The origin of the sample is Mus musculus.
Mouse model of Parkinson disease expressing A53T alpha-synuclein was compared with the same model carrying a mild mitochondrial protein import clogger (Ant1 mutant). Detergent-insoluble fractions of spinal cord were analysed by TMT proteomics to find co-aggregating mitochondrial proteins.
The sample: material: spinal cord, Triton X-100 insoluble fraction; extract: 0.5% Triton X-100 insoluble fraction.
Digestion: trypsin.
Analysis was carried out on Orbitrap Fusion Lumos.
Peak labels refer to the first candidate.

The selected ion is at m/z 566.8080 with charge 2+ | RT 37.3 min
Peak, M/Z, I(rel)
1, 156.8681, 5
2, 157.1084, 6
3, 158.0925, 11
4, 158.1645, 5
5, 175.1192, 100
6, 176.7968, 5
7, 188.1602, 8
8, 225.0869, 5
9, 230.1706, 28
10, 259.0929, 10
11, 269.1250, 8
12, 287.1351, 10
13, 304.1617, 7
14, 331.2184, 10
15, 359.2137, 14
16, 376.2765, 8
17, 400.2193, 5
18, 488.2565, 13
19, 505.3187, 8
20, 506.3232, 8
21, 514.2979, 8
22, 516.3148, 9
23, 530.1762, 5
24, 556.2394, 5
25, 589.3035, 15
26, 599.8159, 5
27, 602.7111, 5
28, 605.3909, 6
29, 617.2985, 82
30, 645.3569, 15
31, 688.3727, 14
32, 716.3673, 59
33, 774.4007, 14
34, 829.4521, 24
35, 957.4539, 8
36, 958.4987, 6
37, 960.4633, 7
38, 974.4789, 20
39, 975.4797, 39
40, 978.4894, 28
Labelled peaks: 157.1084 -> y1-18 | 158.0925 -> y1-17 | 175.1192 -> y1 | 230.1706 -> tag ion | 259.0929 -> int. EE | 287.1351 -> y2-17 | 304.1617 -> y2 | 331.2184 -> a1 | 359.2137 -> b1 | 400.2193 -> y3-17 | 488.2565 -> b2 | 516.3148 -> y4 | 589.3035 -> a3 | 617.2985 -> b3 | 645.3569 -> y5 | 688.3727 -> a4 | 716.3673 -> b4 | 774.4007 -> y6 | 829.4521 -> b5 | 958.4987 -> b6
Candidate sequences:
  (tmt)-EEEVIER: near certain
Mods: a TMT 6/10/11-plex tag on the N-terminus
Chemical formula: C45[13C]4H82N11[15N]O18
Precursor mass error: +3.5 ppm
Intensity explained: 70%
Cleavages seen: 6 of 6
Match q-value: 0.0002
Species: Mus musculus
Order taken from the database: none